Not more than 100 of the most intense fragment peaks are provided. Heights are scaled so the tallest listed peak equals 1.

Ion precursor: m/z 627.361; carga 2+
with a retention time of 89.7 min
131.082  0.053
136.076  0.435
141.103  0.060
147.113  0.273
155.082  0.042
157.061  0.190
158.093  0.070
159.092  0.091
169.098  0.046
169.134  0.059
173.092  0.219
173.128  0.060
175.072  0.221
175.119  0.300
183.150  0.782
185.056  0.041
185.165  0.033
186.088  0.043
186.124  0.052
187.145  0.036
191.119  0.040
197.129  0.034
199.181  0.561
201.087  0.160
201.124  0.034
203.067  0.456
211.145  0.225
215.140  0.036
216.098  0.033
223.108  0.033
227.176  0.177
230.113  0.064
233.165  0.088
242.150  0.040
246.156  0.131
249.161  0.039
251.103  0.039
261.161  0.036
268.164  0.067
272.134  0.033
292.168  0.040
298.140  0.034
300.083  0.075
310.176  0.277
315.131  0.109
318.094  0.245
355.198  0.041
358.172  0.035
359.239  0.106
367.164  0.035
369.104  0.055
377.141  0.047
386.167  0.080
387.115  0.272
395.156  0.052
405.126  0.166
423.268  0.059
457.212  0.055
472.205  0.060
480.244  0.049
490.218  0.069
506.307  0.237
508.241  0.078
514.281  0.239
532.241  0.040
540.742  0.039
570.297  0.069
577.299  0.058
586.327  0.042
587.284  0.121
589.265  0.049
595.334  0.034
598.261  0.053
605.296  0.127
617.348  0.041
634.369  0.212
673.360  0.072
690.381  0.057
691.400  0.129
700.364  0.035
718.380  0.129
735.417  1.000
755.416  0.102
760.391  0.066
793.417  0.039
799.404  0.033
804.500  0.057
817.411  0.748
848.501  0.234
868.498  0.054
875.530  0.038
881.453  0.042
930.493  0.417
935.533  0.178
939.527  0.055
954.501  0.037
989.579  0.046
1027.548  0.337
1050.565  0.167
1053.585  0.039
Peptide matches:
1. ILPLGSSYIYK (prob. 99%)
Modifications: none; Calculated mass: 1252.7067 Da; Observed mass: 1252.707 Da; Residues the ladder does not order: none
Assignments:
817.411  y7
199.181  a2
136.076  Y immonium
930.493  y8
1027.548  y9
310.176  y2
147.113  y1
514.281  y9^2
227.176  b2
605.296  internal-PLGSSY
673.360  y5
268.164  internal-PLG
760.391  y6
423.268  y3
395.156  internal-GSSY
586.327  y4
355.198  internal-PLGS
292.168  y2-18
799.404  y7-18

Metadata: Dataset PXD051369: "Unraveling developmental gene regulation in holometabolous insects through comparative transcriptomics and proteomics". The sample derives from Bombyx mori. Recorded for this sample: material: whole animal; time: egg, freshly laid (white); stage: egg. Protease used: trypsin. Instrument = Orbitrap Exploris 480; fragmentation = HCD.